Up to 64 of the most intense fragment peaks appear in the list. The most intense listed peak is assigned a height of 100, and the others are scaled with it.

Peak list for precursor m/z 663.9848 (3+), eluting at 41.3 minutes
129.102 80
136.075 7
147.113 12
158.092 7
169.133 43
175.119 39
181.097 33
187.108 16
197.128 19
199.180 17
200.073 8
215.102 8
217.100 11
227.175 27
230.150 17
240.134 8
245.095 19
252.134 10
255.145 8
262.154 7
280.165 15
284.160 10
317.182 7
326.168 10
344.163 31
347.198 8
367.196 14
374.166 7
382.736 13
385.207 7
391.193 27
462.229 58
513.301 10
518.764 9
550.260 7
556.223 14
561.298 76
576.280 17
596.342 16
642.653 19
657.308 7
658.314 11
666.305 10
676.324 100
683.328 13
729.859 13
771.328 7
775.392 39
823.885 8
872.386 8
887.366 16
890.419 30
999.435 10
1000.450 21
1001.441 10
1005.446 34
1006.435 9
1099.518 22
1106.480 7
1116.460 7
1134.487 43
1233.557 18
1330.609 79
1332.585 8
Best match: M(+15.99)PVSTKPVEDDVDVASER
Chance of being right: 99%
Modifications: oxidation on M1 | Formula: C82H136N22O33S | Calculated monoisotopic mass: 1988.9361 Da | Precursor mass error: -1.8 ppm | Bond coverage: 14 of 17 | Organism: Homo sapiens | Precursor neutral mass: 1988.933 Da
Identified fragments: y6 = 676.324; y12 = 1330.609; y5 = 561.298; y4 = 462.229; y10 = 1134.487; internal-PV-CO = 169.133; y1 = 175.119; y7 = 775.392; y9 = 1005.446; b2-CH4SO = 181.097; b3 = 344.163; y8 = 890.419; y3 = 391.193; b2 = 245.095; precursor-CH4SO+++ = 642.653; internal-PV = 197.128; y11 = 1233.557; internal-TK = 230.150; internal-VS = 187.108; b6-CH4SO = 596.342; b3-CH4SO = 280.165; internal-PVEDD = 556.223; b4-CH4SO = 367.196; y13++ = 729.859; a2 = 217.100; precursor-NH3+++ = 658.314; internal-PVE = 326.168; internal-PVSTK = 513.301; internal-PVS = 284.160; internal-DV = 215.102; internal-STK = 317.182; y1-NH3 = 158.092; internal-PVST = 385.207; y3-NH3 = 374.166

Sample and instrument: The material is from Homo sapiens. The sample: clinical group: histologically normal; time: adult; material: spinal cord; extract: SDS-PAGE gel protein fractionation; method: gel fractionation, LTQ Orbitrap Elite; fraction: 03. The peptides come from proteins digested with trypsin. Fragment ions were generated by HCD.